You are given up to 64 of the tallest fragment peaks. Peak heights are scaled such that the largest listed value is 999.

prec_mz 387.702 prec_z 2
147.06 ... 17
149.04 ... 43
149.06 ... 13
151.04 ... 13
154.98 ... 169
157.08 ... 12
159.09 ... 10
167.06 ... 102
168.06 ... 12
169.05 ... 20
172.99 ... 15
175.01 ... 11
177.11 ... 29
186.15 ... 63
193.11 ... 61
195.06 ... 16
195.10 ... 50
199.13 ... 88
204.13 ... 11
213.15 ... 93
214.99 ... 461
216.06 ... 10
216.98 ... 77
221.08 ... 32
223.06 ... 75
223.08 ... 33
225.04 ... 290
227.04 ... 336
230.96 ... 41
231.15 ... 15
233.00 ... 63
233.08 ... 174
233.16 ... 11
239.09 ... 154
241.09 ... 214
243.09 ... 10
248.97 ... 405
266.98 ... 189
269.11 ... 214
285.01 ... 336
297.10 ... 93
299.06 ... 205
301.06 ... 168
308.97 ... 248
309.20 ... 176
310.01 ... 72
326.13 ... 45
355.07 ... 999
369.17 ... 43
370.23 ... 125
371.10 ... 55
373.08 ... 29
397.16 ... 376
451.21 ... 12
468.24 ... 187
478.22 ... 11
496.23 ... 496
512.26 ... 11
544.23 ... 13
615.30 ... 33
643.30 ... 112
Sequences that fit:
#1 HMGAVFL - probable
Mods: none | Elemental formula: C36H55N9O8S | Explained intensity: 20% | Bonds covered: 5 of 6 | Source protein: Integrin alpha-3 (ITGA3, P26006) | Taxon: Homo sapiens | Neutral mass: 773.389 Da | Residues whose order the peaks leave open: H1-M2
Peaks accounted for: 269.11 b2, 326.13 b3, 369.17 a4, 397.16 b4, 468.24 a5, 478.22 b5-H2O, 496.23 b5, 615.30 a6, 643.30 b6

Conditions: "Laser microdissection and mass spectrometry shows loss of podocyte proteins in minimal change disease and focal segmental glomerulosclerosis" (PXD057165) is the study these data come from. Source species: Homo sapiens. FFPE kidney sections on PEN slides, deparaffinized; glomeruli laser-microdissected; proteins extracted by heating at 98°C in Tris/zwittergent, reduced with TCEP, alkylated with iodoacetamide, digested with trypsin/LysC; label-free LC-MS/MS on Q Exactive. Experimental condition: material: kidney glomeruli (laser-microdissected, FFPE biopsy); clinical group: membranous nephropathy. Digest: trypsin. Spectra were acquired on Q Exactive.